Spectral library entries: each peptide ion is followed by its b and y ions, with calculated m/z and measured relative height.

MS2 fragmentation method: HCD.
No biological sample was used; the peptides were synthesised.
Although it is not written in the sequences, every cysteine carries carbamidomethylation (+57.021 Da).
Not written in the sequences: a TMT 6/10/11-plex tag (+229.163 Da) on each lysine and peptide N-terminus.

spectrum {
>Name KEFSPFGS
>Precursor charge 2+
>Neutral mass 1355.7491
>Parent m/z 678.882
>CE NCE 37
m/z | I(rel) | Annotation
106.050 | 100 | y1
163.071 | 200 | y2
310.140 | 800 | y3
407.193 | 2700 | y4
475.789 | 10000 | b4^2+
494.225 | 500 | y5
524.316 | 2100 | b5^2+
587.428 | 1300 | b1
597.850 | 5400 | b6^2+
626.361 | 3501 | b7^2+
716.471 | 1700 | b2
863.539 | 1899 | b3
950.571 | 2800 | b4
}

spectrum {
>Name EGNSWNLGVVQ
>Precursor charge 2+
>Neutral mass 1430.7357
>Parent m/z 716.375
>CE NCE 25
m/z | I(rel) | Annotation
147.076 | 5898 | y1
246.145 | 10000 | y2
345.213 | 200 | y3
359.213 | 200 | b1
402.235 | 500 | y4
515.319 | 400 | y5
530.277 | 800 | b3
617.309 | 600 | b4
629.362 | 100 | y6
803.389 | 1000 | b5
917.431 | 2400 | b6
1030.516 | 1400 | b7
1087.537 | 3000 | b8
1186.605 | 4800 | b9
1285.674 | 1600 | b10
}

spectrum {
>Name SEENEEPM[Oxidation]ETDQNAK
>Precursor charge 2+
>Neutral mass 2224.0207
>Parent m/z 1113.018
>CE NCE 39
m/z | I(rel) | Annotation
317.202 | 2700 | b1
376.276 | 6499 | y1
446.245 | 3999 | b2
447.313 | 4399 | y2
561.356 | 3501 | y3
575.287 | 5000 | b3
639.813 | 200 | y9^2+
804.441 | 2200 | y5
818.373 | 7700 | b5
905.489 | 2300 | y6
947.416 | 10000 | b6
1034.532 | 1100 | y7
1044.468 | 800 | b7
1278.620 | 600 | y9
}

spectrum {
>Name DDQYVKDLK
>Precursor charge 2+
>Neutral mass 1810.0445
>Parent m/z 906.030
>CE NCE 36
m/z | I(rel) | Annotation
345.197 | 3101 | b1
376.276 | 4900 | y1
460.224 | 7500 | b2
489.360 | 10000 | y2
588.283 | 1899 | b3
604.387 | 2000 | y3
661.853 | 1300 | b7^2+
676.421 | 1300 | y7^2+
733.935 | 1100 | y8^2+
751.346 | 2300 | b4
850.414 | 1700 | b5
961.645 | 1899 | y4
1060.713 | 900 | y5
1207.672 | 600 | b6
1322.699 | 2100 | b7
1351.835 | 700 | y7
}

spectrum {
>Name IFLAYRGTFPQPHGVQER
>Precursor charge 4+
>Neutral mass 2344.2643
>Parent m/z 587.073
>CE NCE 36
m/z | I(rel) | Annotation
175.119 | 1300 | y1
304.162 | 100 | y2
343.254 | 700 | b1
363.188 | 1500 | y6^2+
411.714 | 1000 | y7^2+
432.220 | 400 | y3
490.323 | 700 | b2
497.308 | 400 | b6^2+
524.270 | 200 | y9^2+
525.819 | 100 | b7^2+
531.289 | 600 | y4
576.342 | 2400 | b8^2+
588.310 | 5801 | y5
603.407 | 600 | b3
605.668 | 400 | b14^3+
638.691 | 100 | b15^3+
648.328 | 100 | y11^2+
649.877 | 10000 | b9^2+
668.346 | 200 | y17^3+
674.444 | 600 | b4
681.377 | 100 | b16^3+
698.403 | 600 | b10^2+
725.369 | 2400 | y6
762.432 | 5498 | b11^2+
822.422 | 4299 | y7
837.507 | 200 | b5
950.480 | 200 | y8
1002.016 | 200 | y17^2+
1047.533 | 200 | y9
}